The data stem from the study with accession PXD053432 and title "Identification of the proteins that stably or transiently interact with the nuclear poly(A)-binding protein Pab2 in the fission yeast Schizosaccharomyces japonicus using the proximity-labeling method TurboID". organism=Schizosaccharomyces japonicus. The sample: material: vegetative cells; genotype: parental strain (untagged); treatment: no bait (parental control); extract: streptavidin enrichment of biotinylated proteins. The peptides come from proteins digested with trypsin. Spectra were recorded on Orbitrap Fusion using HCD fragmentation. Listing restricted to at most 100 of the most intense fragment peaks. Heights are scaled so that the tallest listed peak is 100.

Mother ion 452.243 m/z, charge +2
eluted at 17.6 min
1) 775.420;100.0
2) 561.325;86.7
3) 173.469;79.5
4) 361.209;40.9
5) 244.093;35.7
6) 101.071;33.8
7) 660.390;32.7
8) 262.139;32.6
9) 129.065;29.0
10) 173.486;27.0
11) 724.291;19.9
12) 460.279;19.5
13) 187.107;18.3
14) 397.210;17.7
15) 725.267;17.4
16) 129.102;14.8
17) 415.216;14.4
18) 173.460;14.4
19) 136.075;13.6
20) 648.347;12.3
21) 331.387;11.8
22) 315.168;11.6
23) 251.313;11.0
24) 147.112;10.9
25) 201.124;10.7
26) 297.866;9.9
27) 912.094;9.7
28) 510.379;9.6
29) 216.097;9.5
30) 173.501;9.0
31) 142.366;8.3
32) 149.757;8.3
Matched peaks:
- y1 +K, 147.112
- y2 +D, 262.139
- y3 +V, 361.209
- y4 +V, 460.279
- y5 +T, 561.325
- y6 +V, 660.390
- y7 +D, 775.420
- b2 +GA, 129.065
- b3 +D, 244.093
- y1-H2O, 129.102
- y8-NH3^2, 415.216
- a2, 101.071
- a3, 216.097
- int(VT), 201.124
Proposed peptides: {"GADVTVVDK": 0.99}
Calculated mass: 902.4709 Da; Explained intensity: 60%; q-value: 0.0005; Organism: Schizosaccharomyces japonicus